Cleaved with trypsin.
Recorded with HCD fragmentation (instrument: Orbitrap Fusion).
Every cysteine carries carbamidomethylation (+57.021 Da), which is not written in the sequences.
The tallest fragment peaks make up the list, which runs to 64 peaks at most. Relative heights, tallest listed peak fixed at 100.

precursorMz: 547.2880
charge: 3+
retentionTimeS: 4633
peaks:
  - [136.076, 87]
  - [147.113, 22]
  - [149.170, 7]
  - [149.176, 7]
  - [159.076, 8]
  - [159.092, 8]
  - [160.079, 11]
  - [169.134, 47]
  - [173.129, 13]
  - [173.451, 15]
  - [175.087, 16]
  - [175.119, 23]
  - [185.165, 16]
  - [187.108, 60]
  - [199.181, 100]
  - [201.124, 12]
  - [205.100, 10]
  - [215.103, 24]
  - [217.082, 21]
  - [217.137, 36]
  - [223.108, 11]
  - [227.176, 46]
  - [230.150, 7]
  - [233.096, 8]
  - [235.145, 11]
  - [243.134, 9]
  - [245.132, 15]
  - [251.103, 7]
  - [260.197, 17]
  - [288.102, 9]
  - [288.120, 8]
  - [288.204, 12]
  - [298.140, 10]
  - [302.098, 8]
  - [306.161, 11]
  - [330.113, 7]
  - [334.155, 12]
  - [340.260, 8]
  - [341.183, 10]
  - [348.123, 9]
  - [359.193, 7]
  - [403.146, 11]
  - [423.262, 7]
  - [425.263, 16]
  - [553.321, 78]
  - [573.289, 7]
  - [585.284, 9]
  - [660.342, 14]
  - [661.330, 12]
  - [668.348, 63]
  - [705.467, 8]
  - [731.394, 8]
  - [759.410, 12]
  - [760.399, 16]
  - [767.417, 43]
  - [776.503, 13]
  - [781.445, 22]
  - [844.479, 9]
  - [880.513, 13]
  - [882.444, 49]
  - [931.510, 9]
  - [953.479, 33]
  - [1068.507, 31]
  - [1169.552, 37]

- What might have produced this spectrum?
  IILMTDADVDGAHIR
Confidence: 99%

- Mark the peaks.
  m/z 175.119: y1 +R
m/z 288.204: y2 +I
m/z 425.263: y3 +H
m/z 553.321: y5 +GA
m/z 668.348: y6 +D
m/z 767.417: y7 +V
m/z 882.444: y8 +D
m/z 953.479: y9 +A
m/z 1068.507: y10 +D
m/z 1169.552: y11 +T
m/z 585.284: y11++
m/z 227.176: b2 +II
m/z 340.260: b3 +L
m/z 199.181: a2
m/z 187.108: int(DV-CO)
m/z 205.100: int(MT-CO)
m/z 215.103: int(DV)
m/z 217.082: int(TD)
m/z 217.137: int(LM-CO)
m/z 233.096: int(MT)
m/z 245.132: int(LM)
m/z 288.120: int(TDA)
m/z 302.098: int(DAD)
m/z 330.113: int(MTD-H2O)
m/z 348.123: int(MTD)
m/z 403.146: int(TDAD)